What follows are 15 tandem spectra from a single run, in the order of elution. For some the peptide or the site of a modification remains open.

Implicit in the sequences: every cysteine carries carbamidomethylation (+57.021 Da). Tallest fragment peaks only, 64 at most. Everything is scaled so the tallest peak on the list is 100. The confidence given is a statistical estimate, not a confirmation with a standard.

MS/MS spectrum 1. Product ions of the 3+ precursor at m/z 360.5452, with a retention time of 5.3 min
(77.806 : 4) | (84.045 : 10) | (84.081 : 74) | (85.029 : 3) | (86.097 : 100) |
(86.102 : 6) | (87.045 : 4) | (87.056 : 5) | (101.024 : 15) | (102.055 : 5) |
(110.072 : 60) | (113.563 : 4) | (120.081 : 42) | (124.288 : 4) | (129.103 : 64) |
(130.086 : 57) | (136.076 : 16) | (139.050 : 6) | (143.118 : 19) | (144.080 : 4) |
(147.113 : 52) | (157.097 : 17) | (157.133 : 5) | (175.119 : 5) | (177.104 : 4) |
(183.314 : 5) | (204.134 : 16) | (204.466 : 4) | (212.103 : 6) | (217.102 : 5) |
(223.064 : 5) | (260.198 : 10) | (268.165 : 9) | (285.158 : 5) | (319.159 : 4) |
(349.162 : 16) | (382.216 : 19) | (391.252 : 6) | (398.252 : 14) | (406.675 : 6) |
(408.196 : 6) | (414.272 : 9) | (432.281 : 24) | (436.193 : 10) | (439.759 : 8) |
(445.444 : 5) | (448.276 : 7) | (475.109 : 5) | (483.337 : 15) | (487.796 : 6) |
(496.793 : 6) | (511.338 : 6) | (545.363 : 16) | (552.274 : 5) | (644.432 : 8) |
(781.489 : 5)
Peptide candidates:
- SPNHVLATIK (99%)
Calculated mass: 1078.6135 Da
Bond coverage: 8 of 9
Ion assignments:
86.097  imm L/I
84.081  imm K-NH3
129.103  y1-H2O
110.072  imm H
130.086  y1-NH3
147.113  y1
432.281  y4
157.097  a2
349.162  PNH internal
545.363  y5
260.198  y2
436.193  b4
414.272  y4-H2O
644.432  y6
439.759  y8-NH3++
448.276  y8++
391.252  y7++
408.196  a4
496.793  y9++
487.796  y9-H2O++
212.103  PN internal
781.489  y7
87.056  imm N

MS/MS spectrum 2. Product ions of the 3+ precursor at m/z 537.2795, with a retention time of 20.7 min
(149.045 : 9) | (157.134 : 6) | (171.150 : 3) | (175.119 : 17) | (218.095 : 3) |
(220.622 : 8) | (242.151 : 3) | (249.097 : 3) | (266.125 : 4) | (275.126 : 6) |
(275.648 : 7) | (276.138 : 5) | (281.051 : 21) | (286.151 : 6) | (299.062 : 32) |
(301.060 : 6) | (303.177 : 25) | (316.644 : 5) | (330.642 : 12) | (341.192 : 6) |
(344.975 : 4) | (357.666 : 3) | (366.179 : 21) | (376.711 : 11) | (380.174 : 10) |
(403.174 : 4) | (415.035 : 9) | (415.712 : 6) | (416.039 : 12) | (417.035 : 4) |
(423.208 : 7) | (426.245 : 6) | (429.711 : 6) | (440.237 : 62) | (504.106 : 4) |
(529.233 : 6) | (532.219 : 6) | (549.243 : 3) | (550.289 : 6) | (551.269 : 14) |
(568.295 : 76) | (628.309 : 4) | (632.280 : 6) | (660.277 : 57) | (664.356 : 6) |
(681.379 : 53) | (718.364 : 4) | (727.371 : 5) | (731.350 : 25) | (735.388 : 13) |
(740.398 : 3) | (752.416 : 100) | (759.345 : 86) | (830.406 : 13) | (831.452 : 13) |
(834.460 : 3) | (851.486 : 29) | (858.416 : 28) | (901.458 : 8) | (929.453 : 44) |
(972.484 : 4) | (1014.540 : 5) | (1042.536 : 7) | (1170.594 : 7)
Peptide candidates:
- MDREQVVALQHQR (99%)
Calculated mass: 1608.8155 Da
Bond coverage: 10 of 12
Ion assignments:
752.416  y6
759.345  b6
568.295  y4
440.237  y3
660.277  b5
681.379  y5
929.453  b8
851.486  y7
858.416  b7
731.350  a6
303.177  y2
175.119  y1
551.269  y4-NH3
735.388  y6-NH3
330.642  b5++
376.711  y6++
380.174  b6++
220.622  y3++
901.458  a8
423.208  y3-NH3
1042.536  b9
1170.594  b10
341.192  y5++
529.233  DREQ internal
286.151  y2-NH3
532.219  b4
664.356  y5-NH3
632.280  a5
426.245  y7++
429.711  b7++
276.138  y4-NH3++
1014.540  a9
266.125  QH internal
403.174  b3
718.364  b12++
834.460  y7-NH3
242.151  LQ internal

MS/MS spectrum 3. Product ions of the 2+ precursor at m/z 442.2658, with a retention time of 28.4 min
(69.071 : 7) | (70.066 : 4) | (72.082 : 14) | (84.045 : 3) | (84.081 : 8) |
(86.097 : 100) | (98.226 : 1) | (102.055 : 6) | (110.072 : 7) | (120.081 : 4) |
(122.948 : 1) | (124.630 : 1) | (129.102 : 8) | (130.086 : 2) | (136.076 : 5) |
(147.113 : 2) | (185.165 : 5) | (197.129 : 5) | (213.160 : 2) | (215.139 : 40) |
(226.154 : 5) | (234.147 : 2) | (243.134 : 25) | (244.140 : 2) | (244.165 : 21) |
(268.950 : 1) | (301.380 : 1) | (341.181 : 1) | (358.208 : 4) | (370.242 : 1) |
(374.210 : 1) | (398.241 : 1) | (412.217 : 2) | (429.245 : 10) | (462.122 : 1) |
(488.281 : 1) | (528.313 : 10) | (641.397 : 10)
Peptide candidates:
- IELVANPK (99%)
Calculated mass: 882.5175 Da
Bond coverage: 6 of 7
Ion assignments:
86.097  imm L/I
215.139  a2
243.134  b2
244.165  y2
72.082  imm V
641.397  y6
528.313  y5
429.245  y4
84.081  imm K-NH3
129.102  y1-H2O
102.055  imm E
226.154  y2-H2O
185.165  LV-CO internal
70.066  imm P
358.208  y3
84.045  imm E-H2O
147.113  y1
130.086  y1-NH3
213.160  LV internal
412.217  y4-NH3
341.181  y3-NH3
398.241  LVAN internal

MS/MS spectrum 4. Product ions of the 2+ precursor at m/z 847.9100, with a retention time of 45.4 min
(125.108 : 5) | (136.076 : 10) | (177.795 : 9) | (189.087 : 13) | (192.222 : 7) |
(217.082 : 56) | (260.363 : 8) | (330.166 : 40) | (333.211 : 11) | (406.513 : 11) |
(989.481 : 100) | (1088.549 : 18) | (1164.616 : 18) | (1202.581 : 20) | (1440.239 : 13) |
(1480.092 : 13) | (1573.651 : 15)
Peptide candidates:
- SEIYNVGYNQGHSVK (90%)
Calculated mass: 1693.8060 Da
Bond coverage: 6 of 14
Ion assignments:
989.481  y9
217.082  b2
330.166  b3
1202.581  y11
1088.549  y10
189.087  a2
333.211  y3
136.076  imm Y

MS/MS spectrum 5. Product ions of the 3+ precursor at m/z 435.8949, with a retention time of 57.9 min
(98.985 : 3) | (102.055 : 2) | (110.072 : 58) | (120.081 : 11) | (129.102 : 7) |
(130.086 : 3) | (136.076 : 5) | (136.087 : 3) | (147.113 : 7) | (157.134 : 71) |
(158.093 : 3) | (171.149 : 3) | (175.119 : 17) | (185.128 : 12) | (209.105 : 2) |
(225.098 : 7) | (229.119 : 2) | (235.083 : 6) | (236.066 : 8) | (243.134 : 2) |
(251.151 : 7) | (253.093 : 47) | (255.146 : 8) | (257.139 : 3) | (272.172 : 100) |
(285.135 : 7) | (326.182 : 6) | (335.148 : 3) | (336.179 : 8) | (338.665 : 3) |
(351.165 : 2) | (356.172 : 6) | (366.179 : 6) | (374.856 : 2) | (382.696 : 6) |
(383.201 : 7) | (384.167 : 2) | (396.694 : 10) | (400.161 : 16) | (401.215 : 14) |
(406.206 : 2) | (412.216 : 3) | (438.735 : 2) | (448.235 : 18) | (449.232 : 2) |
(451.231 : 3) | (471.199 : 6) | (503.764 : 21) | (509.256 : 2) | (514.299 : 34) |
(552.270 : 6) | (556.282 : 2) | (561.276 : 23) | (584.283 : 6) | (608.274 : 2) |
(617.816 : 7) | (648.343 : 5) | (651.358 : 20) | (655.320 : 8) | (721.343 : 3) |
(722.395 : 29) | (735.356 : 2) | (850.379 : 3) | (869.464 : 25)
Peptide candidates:
- ALDHFAHLEPR (99%)
Calculated mass: 1304.6626 Da
Bond coverage: 10 of 10
Taxon: Helicobacter pylori
Ion assignments:
272.172  y2
157.134  a2
110.072  imm H
253.093  DH internal
514.299  y4
722.395  y6
869.464  y7
561.276  y9++
503.764  y8++
651.358  y5
175.119  y1
400.161  DHF internal
401.215  y3
185.128  b2
120.081  imm F
396.694  b7++
655.320  b6
255.146  y2-NH3
336.179  y8+++
225.098  DH-CO internal
617.816  y10++
285.135  HF internal
251.151  HL internal
383.201  y3-H2O
471.199  DHFA internal
326.182  y5++
584.283  b5
366.179  LDH internal
356.172  HFA internal
552.270  y9-H2O++
257.139  HF-CO internal
412.216  y10+++
158.093  y1-NH3
451.231  AHLE internal
209.105  AH internal
102.055  imm E
243.134  LE internal
229.119  LD internal

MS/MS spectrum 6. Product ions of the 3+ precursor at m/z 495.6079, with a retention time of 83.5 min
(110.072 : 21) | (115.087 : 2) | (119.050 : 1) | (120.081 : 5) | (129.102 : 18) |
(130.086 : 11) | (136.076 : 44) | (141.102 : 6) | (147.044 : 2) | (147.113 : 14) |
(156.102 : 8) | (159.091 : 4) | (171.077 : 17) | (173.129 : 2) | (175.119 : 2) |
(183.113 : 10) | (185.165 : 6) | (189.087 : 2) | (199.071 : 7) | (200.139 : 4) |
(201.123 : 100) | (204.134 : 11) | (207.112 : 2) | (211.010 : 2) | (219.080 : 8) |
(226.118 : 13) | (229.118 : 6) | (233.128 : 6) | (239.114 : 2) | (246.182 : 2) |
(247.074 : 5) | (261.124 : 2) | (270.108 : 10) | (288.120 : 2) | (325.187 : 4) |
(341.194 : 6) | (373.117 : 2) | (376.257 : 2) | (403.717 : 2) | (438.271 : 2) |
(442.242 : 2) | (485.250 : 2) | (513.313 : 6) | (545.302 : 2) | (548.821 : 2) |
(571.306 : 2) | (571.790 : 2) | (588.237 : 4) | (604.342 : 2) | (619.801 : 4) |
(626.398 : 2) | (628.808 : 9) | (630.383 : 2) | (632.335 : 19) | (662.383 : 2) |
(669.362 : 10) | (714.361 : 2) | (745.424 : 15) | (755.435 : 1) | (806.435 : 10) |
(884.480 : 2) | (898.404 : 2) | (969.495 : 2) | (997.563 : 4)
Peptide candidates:
- YPQVLEEIHTKK (99%)
Calculated mass: 1483.8035 Da
Bond coverage: 9 of 11
Taxon: Helicobacter pylori
Ion assignments:
136.076  imm Y
110.072  imm H
129.102  y1-H2O
147.113  y1
130.086  y1-NH3
513.313  y4
233.128  a2
325.187  PQV internal
997.563  y8
626.398  y5
438.271  PQVL internal
884.480  y7
548.821  y9++
604.342  y10-NH3++
261.124  b2
376.257  y3
755.435  y6
Likely co-fragmented peptide: DIDTAYHNLTHGK [z=3] - y2 204.134, b2 229.118, y3 341.194, y4 442.242, y6 669.362, y8 969.495

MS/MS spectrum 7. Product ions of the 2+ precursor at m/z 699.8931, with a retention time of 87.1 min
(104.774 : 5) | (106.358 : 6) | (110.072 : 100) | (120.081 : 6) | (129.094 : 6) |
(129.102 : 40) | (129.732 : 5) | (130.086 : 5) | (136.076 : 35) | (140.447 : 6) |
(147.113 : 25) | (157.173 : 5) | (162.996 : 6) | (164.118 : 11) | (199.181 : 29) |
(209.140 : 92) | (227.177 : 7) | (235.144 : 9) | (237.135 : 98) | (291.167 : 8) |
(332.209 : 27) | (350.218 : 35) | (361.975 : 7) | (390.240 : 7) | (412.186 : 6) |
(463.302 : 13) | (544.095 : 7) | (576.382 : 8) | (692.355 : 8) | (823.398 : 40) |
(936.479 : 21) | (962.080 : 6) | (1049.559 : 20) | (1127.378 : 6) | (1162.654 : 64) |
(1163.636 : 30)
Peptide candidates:
- HVILIMTSNVGSK (99%)
Calculated mass: 1397.7701 Da
Bond coverage: 8 of 12
Ion assignments:
110.072  imm H
237.135  b2
209.140  a2
1162.654  y11
129.102  y1-H2O
823.398  y8
350.218  b3
199.181  IL-CO internal
332.209  b3-H2O
147.113  y1
936.479  y9
1049.559  y10
463.302  b4
576.382  b5
291.167  y3
692.355  y7
390.240  y4
227.177  IL internal
130.086  y1-NH3

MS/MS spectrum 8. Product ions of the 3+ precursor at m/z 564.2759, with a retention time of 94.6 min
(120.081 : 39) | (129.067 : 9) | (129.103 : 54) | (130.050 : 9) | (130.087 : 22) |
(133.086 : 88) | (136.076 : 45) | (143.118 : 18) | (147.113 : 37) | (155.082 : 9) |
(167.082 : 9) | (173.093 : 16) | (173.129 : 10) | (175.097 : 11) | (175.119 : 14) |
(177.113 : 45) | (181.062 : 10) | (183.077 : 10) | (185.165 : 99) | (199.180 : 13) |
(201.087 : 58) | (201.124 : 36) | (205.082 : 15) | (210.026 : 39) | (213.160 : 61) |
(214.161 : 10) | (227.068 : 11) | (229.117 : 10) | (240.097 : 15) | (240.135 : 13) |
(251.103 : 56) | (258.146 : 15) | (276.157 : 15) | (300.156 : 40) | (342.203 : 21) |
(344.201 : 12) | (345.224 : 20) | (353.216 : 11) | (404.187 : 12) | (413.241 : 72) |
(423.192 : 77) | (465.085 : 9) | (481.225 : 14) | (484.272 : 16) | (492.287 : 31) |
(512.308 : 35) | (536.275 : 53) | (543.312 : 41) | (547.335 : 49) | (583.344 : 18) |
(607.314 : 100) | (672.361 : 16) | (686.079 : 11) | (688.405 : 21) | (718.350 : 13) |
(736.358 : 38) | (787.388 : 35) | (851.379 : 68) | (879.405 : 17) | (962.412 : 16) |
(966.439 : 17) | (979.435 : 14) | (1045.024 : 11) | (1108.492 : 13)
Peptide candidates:
- LVEAVAEQDEALM[Oxidation]EK (99%)
Calculated mass: 1689.8131 Da
Bond coverage: 13 of 14
Taxon: Helicobacter pylori
Ion assignments:
607.314  y5
185.165  a2
423.192  y3
413.241  b4
851.379  y7
213.160  b2
201.087  EA internal
129.103  y1-H2O
536.275  y4
543.312  y5-CH4SO
300.156  VEA internal
736.358  y6
147.113  y1
201.124  VE-CO internal
512.308  b5
787.388  y7-CH4SO
130.087  y1-NH3
342.203  b3
583.344  b6
672.361  y6-CH4SO
173.093  EA-CO internal
962.412  y8-NH3
276.157  y2
258.146  y2-H2O
979.435  y8
481.225  y8-H2O++
1108.492  y9
718.350  y6-H2O
183.077  EA-H2O internal
229.117  VE internal

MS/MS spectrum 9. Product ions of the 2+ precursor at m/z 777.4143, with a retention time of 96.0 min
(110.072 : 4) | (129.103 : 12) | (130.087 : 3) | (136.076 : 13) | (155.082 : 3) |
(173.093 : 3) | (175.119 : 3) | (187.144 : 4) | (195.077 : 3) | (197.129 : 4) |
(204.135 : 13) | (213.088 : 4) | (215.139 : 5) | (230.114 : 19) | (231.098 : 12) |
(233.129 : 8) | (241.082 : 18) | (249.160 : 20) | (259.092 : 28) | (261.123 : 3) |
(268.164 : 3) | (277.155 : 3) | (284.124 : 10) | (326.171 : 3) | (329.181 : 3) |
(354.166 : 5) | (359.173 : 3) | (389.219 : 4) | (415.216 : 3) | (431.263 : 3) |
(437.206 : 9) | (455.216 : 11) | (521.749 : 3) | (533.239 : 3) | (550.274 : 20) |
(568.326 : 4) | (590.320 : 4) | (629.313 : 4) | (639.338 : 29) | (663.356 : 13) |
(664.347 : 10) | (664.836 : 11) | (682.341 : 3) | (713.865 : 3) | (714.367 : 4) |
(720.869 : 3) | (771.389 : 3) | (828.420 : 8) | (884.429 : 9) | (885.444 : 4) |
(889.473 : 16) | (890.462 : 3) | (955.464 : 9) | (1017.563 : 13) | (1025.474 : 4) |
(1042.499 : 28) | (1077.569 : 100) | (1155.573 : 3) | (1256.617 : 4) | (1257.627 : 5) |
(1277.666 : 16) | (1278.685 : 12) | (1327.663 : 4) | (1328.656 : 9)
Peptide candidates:
- IYPYKGEITLNDK (90%)
Calculated mass: 1552.8137 Da
Bond coverage: 5 of 12
Taxon: Helicobacter pylori
Ion assignments:
639.338  y11++
249.160  a2
889.473  y8
1277.666  y11
136.076  imm Y
1017.563  y9
129.103  y1-H2O
590.320  y5
720.869  y12++
277.155  b2
130.087  y1-NH3

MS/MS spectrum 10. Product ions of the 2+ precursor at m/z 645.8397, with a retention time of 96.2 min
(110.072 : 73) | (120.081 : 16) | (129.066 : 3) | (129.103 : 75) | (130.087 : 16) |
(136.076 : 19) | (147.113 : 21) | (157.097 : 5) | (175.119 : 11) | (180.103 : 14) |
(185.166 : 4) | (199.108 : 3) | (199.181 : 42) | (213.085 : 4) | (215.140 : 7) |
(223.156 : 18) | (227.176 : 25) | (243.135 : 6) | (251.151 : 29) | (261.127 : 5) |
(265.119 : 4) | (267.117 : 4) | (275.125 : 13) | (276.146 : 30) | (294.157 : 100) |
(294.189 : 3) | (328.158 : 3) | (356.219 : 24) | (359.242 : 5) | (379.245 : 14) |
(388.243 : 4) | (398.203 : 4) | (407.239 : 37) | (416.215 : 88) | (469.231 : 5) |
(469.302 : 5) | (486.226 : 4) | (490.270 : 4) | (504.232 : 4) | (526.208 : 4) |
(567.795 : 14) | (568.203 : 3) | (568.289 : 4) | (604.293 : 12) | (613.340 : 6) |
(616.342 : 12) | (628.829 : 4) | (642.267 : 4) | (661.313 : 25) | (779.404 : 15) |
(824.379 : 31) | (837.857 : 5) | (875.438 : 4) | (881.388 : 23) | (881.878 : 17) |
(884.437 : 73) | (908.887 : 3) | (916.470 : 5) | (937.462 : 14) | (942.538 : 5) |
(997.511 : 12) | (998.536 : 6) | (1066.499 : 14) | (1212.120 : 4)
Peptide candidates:
- GVHLPELEPGDK (90%)
Calculated mass: 1289.6616 Da
Bond coverage: 5 of 11
Taxon: Helicobacter pylori
Ion assignments:
294.157  b3
416.215  y4
129.103  a2
884.437  y8
110.072  imm H
407.239  b4
276.146  b3-H2O
251.151  HL internal
147.113  y1
223.156  HL-CO internal
130.087  y1-NH3
567.795  y10++
379.245  a4
997.511  y9
215.140  EL-CO internal
243.135  EL internal
469.231  PELE internal
157.097  b2
398.203  y4-H2O

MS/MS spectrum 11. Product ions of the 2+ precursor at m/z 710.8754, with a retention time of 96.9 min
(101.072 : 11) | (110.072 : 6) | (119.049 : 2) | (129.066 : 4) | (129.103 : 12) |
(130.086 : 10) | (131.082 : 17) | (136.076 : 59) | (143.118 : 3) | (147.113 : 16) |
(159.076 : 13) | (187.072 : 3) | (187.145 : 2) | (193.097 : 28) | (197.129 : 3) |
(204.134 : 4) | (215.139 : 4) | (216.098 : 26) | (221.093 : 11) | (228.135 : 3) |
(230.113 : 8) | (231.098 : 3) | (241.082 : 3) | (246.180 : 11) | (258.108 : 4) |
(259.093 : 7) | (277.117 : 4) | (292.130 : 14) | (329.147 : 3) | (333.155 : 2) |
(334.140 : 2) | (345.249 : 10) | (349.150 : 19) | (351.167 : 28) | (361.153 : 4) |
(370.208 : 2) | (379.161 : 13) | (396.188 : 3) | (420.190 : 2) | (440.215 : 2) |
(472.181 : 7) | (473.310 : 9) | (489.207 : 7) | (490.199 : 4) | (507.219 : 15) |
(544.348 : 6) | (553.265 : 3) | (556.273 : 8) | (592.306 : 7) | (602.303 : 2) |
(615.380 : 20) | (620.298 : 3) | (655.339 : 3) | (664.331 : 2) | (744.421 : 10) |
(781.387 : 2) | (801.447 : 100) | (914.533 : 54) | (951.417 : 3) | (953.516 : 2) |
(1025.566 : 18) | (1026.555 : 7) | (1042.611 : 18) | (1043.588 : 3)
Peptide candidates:
- KHIFKM[Oxidation]IEACK (80%)
Ion assignments:
801.447  b6
914.533  b7
1025.566  b8-H2O
147.113  y1
507.219  y4
129.103  y1-H2O
130.086  y1-NH3
1026.555  b8-NH3
489.207  y4-H2O
110.072  imm H
490.199  y4-NH3
361.153  y3-NH3
1043.588  b8
620.298  y5
602.303  y5-H2O

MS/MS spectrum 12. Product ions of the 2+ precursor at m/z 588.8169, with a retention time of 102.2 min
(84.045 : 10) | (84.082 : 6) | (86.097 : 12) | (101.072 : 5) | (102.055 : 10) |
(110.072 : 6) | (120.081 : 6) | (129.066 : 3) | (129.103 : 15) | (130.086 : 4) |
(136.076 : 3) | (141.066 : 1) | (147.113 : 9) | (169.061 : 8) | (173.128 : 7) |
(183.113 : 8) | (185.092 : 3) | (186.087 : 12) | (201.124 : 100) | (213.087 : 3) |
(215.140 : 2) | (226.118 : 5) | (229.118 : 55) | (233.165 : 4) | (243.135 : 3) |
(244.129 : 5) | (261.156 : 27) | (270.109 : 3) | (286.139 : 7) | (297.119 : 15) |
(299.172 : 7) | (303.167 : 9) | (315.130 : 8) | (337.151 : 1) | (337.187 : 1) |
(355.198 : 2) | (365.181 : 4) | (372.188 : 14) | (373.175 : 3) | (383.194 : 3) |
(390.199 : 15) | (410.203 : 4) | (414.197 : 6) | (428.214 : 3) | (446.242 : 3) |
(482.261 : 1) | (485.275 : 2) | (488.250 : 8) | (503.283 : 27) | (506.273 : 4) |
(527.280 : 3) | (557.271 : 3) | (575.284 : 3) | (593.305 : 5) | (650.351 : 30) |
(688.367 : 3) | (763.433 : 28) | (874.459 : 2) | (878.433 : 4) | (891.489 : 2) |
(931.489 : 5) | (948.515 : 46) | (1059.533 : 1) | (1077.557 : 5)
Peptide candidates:
- VEGQLFLENK (99%)
Calculated mass: 1175.6186 Da
Bond coverage: 9 of 9
Taxon: Helicobacter pylori
Ion assignments:
201.124  a2
229.118  b2
948.515  y8
650.351  y5
763.433  y6
503.283  y4
261.156  y2
390.199  y3
297.119  EGQ-H2O internal
129.103  y1-H2O
372.188  y3-H2O
86.097  imm L/I
186.087  GQ internal
102.055  imm E
84.045  imm E-H2O
147.113  y1
315.130  EGQ internal
286.139  b3
299.172  GQL internal
414.197  b4
120.081  imm F
84.082  imm K-NH3
1077.557  y9
244.129  y2-NH3
931.489  y8-NH3
101.072  imm Q
130.086  y1-NH3
428.214  EGQL internal
243.135  LE internal
373.175  y3-NH3
527.280  b5
446.242  GQLF internal
485.275  y4-H2O
215.140  LE-CO internal
891.489  y7
874.459  y7-NH3
1059.533  y9-H2O

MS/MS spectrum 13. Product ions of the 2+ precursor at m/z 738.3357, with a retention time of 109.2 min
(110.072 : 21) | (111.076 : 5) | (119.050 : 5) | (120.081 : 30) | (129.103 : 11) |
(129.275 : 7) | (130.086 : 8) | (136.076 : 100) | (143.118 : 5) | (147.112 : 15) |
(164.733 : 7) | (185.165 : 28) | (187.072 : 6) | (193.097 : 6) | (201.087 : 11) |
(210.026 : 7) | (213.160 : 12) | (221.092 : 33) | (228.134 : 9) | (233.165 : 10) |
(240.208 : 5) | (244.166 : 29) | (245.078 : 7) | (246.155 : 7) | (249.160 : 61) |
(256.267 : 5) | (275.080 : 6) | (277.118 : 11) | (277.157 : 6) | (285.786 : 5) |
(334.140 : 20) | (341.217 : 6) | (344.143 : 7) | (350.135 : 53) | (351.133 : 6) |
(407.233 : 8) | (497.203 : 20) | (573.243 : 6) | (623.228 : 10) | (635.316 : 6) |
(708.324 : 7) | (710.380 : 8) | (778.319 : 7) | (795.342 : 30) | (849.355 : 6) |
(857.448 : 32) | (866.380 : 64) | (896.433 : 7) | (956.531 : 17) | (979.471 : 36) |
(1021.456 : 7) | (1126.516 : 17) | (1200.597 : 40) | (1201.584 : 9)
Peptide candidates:
- YGEFIACNNYPK (99%)
Calculated mass: 1474.6551 Da
Bond coverage: 9 of 11
Taxon: Helicobacter pylori
Ion assignments:
136.076  imm Y
866.380  y7
350.135  b3
979.471  y8
221.092  b2
120.081  imm F
795.342  y6
244.166  y2
497.203  b4
334.140  GEF internal
147.112  y1
129.103  y1-H2O
277.118  EF internal
407.233  y3
130.086  y1-NH3
778.319  y6-NH3
275.080  CN internal
193.097  a2
849.355  y7-NH3
635.316  y5
187.072  GE internal

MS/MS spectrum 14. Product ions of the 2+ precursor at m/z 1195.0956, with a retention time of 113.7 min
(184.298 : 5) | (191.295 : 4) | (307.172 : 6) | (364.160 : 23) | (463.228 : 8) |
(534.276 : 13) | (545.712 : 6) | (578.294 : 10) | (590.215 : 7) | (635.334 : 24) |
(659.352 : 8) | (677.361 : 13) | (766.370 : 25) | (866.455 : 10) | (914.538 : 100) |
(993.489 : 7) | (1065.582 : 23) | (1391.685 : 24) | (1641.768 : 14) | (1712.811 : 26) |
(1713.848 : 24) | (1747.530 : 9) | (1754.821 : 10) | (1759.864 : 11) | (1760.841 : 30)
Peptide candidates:
- ITPEHVASYNNGIQVMTSTQAK (90%)
Calculated mass: 2388.1744 Da
Bond coverage: 8 of 21
Ion assignments:
1712.811  y16
766.370  y7
635.334  y6
1391.685  y13
364.160  PEH internal
1641.768  y15
534.276  y5
677.361  b6
1754.821  b16
578.294  b5
463.228  PEHV internal
659.352  b6-H2O
993.489  y9

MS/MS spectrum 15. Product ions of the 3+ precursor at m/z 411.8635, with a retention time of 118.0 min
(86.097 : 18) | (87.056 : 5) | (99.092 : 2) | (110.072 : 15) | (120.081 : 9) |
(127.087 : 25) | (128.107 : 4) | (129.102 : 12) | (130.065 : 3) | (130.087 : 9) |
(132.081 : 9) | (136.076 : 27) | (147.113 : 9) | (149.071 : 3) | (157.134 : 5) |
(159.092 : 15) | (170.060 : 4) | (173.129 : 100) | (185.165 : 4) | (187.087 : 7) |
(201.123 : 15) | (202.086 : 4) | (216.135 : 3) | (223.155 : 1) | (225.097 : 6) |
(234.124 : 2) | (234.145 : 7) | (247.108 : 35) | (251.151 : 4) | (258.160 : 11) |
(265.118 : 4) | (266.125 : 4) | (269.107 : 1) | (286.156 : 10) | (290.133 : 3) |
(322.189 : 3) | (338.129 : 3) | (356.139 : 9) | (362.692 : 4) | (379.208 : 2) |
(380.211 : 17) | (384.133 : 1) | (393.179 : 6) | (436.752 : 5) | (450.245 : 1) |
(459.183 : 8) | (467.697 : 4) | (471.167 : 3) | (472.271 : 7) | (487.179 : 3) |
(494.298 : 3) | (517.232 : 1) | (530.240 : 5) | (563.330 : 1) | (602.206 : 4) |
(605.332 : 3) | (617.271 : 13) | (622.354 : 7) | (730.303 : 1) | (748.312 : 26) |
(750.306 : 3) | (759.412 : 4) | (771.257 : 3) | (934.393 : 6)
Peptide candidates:
- SLVWMSHMDK (99%)
Calculated mass: 1232.5682 Da
Bond coverage: 7 of 9
Taxon: Helicobacter pylori
Ion assignments:
173.129  a2
748.312  y6
86.097  imm L/I
159.092  imm W
110.072  imm H
201.123  b2
617.271  y5
129.102  y1-H2O
258.160  VW-CO internal
286.156  VW internal
147.113  y1
356.139  MSH internal
130.087  y1-NH3
459.183  y7-NH3++
393.179  y3
225.097  SH internal
934.393  y7
530.240  y4
467.697  y7++
471.167  SHMD internal
338.129  MSH-H2O internal
487.179  MSHM internal
269.107  HM internal
384.133  HMD internal
517.232  y8++
730.303  y6-H2O

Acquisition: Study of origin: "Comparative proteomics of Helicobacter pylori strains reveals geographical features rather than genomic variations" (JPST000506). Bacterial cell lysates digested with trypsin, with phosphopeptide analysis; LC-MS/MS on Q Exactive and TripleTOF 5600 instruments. Sample details: organism: Helicobacter pylori. Proteins were cut into peptides with trypsin.